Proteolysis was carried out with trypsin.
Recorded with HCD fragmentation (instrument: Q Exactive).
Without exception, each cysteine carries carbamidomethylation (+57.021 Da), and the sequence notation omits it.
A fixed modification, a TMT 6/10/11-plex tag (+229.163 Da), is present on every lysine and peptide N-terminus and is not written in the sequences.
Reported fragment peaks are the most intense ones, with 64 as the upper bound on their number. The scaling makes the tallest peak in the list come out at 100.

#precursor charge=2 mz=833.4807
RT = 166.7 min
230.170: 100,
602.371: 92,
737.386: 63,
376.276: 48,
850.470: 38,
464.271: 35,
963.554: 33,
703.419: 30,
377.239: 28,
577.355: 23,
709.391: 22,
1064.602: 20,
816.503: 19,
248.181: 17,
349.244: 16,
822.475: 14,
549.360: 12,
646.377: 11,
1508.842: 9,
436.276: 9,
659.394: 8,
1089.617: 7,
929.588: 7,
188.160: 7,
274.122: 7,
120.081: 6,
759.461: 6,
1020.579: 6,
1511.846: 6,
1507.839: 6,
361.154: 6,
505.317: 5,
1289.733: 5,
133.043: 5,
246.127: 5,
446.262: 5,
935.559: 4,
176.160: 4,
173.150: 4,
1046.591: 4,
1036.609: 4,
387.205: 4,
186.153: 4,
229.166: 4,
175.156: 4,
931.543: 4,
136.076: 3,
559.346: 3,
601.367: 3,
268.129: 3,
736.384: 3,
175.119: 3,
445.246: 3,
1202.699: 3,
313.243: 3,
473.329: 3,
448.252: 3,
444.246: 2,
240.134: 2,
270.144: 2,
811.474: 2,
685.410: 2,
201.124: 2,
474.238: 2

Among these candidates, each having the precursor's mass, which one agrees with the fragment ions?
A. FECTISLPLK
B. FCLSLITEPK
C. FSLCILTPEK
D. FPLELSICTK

C, peptide FSLCILTPEK.

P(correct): 90%
Assignments:
120.08: Imm-F
133.04: Imm-C(cam)
201.12: internal-SL
230.17: whole tag
246.13: internal-LC-CO
274.12: internal-LC
349.24: a1
361.15: internal-SLC
376.28: y1
377.24: b1
387.21: internal-LCI
436.28: a2
446.26: b2-H2O
464.27: b2
474.24: internal-SLCI
505.32: y2
549.36: a3
559.35: b3-H2O
577.36: b3
602.37: y3
685.41: y4-H2O
703.42: y4
709.39: a4
737.39: b4
816.50: y5
822.48: a5
850.47: b5
929.59: y6
935.56: a6
963.55: b6
1036.61: a7
1046.59: b7-H2O
1064.60: b7
1089.62: y7
1202.70: y8
1289.73: y9